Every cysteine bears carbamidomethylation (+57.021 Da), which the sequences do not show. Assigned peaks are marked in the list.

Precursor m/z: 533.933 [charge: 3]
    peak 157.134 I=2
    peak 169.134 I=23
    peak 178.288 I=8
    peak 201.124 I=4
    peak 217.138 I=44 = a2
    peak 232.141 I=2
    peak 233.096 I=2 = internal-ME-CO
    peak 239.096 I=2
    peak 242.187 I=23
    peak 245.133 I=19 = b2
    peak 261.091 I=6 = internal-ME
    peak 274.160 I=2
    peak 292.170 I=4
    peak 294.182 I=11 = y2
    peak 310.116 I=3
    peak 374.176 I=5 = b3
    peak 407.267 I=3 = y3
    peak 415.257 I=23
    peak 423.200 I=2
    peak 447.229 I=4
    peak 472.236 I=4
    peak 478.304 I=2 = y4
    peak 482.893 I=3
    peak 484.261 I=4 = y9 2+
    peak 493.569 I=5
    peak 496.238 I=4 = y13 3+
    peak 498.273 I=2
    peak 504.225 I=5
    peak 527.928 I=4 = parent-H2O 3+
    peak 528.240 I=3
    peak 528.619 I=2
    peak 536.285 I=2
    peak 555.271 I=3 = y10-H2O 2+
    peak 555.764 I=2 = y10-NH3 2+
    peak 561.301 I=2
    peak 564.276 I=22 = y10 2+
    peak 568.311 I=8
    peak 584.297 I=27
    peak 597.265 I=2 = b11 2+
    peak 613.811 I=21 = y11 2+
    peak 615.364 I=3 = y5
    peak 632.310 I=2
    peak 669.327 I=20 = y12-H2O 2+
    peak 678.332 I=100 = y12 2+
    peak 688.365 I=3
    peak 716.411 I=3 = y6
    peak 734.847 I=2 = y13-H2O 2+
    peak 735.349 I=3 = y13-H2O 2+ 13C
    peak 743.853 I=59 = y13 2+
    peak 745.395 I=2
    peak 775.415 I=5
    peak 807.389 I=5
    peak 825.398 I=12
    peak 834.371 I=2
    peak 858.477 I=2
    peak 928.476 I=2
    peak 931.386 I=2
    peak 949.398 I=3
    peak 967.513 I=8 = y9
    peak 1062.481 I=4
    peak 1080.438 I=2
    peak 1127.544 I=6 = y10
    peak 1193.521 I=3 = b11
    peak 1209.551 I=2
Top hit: IMEVCGGHTHAIFK (confidence 99%)
Mods: only the fixed ones
Monoisotopic mass: 1598.7698 Da
Share of listed intensity explained: 63%
Backbone bonds with an ion: 10 of 13
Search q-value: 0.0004
From protein: Hydrogenase maturation factor HypD (hypD, P24192)
Stretches of unproven order: G6-H8, F13-K14

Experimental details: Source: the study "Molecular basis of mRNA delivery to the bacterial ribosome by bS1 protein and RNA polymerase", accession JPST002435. Sample organism: Escherichia coli. The sample: fraction: peptide SEC fraction 11. Protein cleavage by trypsin. Acquisition: HCD on Orbitrap Fusion Lumos.